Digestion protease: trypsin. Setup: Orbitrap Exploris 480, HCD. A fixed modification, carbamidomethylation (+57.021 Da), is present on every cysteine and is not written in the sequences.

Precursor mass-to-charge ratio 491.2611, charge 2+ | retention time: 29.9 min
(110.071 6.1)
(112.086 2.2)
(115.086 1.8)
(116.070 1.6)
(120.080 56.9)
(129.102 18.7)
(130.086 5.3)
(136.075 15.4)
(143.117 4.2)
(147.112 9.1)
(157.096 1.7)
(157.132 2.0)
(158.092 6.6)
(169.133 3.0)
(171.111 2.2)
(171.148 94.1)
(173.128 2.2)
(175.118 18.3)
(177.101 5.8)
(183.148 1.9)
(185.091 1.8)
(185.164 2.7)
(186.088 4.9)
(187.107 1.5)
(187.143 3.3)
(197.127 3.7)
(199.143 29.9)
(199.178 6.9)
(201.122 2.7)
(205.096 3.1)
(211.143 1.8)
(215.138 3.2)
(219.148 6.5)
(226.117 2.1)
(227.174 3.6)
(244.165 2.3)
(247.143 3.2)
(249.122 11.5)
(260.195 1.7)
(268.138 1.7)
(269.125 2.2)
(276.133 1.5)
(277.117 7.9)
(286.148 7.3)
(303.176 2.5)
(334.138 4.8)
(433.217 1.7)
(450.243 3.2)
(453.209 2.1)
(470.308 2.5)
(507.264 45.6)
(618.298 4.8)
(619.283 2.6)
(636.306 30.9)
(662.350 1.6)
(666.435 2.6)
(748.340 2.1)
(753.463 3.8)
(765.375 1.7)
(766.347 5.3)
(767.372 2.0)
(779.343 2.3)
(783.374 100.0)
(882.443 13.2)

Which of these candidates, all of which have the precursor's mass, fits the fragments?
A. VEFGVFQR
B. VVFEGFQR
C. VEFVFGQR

B, VVFEGFQR. Matching b and y ions: 5 for A, 8 for B and 4 for C.

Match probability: 99%
Matched peaks: immonium R-NH3 = 112.086, immonium F = 120.080, y1-NH3 = 158.092, a2 = 171.148, y1 = 175.118, internal GF-CO = 177.101, b2 = 199.143, internal GF = 205.096, internal VF-CO = 219.148, internal VF = 247.143, internal FE-CO = 249.122, internal FQ = 276.133, internal FE = 277.117, y2-NH3 = 286.148, y2 = 303.176, internal FEG = 334.138, y3-NH3 = 433.217, y3 = 450.243, y4 = 507.264, y5-H2O = 618.298, y5-NH3 = 619.283, y5 = 636.306, y6-NH3 = 766.347, y6 = 783.374, y7 = 882.443